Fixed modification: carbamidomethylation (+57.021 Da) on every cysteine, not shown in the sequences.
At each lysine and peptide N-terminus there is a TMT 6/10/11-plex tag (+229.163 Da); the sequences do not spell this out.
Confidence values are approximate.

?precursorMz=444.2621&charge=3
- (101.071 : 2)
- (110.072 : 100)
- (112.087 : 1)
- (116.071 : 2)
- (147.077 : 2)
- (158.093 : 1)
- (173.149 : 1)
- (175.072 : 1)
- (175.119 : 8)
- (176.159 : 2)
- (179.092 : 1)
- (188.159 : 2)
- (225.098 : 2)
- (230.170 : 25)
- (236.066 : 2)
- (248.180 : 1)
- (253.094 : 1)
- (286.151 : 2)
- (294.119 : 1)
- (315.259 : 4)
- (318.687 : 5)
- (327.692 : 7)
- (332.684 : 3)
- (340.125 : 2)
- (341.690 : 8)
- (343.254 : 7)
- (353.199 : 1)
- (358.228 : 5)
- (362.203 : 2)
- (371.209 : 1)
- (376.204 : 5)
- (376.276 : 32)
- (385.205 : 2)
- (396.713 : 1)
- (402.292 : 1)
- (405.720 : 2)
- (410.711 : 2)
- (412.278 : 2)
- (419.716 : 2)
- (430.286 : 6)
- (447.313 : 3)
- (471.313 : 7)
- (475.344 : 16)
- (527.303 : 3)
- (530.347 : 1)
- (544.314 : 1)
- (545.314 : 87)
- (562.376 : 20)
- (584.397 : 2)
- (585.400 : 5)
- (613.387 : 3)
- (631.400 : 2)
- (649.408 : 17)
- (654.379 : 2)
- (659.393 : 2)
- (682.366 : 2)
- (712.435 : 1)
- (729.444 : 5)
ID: ISDHSSVK
Posterior probability: 99%
Mods: only the fixed ones
Chemical formula: C52[13C]8H101N13[15N]2O18
Mass error: -1.0 ppm
Backbone bonds with an ion: 7 of 7
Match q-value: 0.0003
Protein match: Cyclin-T2 (CCNT2, O60583)
Protein positions: 400-407
Organism: Homo sapiens
Measured neutral mass: 1329.764 Da
Order not shown by the fragments: none
Fragment assignments:
- (101.071 : 2) (?)
- (110.072 : 100) (immonium H)
- (112.087 : 1) (?)
- (116.071 : 2) (?)
- (147.077 : 2) (int. SS-CO)
- (158.093 : 1) (?)
- (173.149 : 1) (?)
- (175.072 : 1) (int. SS)
- (175.119 : 8) (?)
- (176.159 : 2) (?)
- (179.092 : 1) (?)
- (188.159 : 2) (?)
- (225.098 : 2) (int. HS)
- (230.170 : 25) (tag ion)
- (236.066 : 2) (?)
- (248.180 : 1) (?)
- (253.094 : 1) (int. DH)
- (286.151 : 2) (?)
- (294.119 : 1) (?)
- (315.259 : 4) (a1)
- (318.687 : 5) (?)
- (327.692 : 7) (?)
- (332.684 : 3) (b4-H2O++)
- (340.125 : 2) (int. SDH)
- (341.690 : 8) (b4++)
- (343.254 : 7) (b1)
- (353.199 : 1) (?)
- (358.228 : 5) (?)
- (362.203 : 2) (?)
- (371.209 : 1) (?)
- (376.204 : 5) (b5-H2O++)
- (376.276 : 32) (y1)
- (385.205 : 2) (b5++)
- (396.713 : 1) (?)
- (402.292 : 1) (a2)
- (405.720 : 2) (?)
- (410.711 : 2) (?)
- (412.278 : 2) (b2-H2O)
- (419.716 : 2) (b6-H2O++)
- (430.286 : 6) (b2)
- (447.313 : 3) (?)
- (471.313 : 7) (?)
- (475.344 : 16) (y2)
- (527.303 : 3) (b3-H2O)
- (530.347 : 1) (?)
- (544.314 : 1) (?)
- (545.314 : 87) (b3)
- (562.376 : 20) (y3)
- (584.397 : 2) (?)
- (585.400 : 5) (?)
- (613.387 : 3) (?)
- (631.400 : 2) (y4-H2O)
- (649.408 : 17) (y4)
- (654.379 : 2) (a4)
- (659.393 : 2) (?)
- (682.366 : 2) (b4)
- (712.435 : 1) (?)
- (729.444 : 5) (?)

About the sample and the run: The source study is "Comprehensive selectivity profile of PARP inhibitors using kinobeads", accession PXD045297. Origin (species): Homo sapiens. Experimental condition: material: lysate mix of HEK293, K-562, HepG2 cells and placenta; method: kinobeads pull-down, TMT labelled. The proteins underwent trypsin digestion.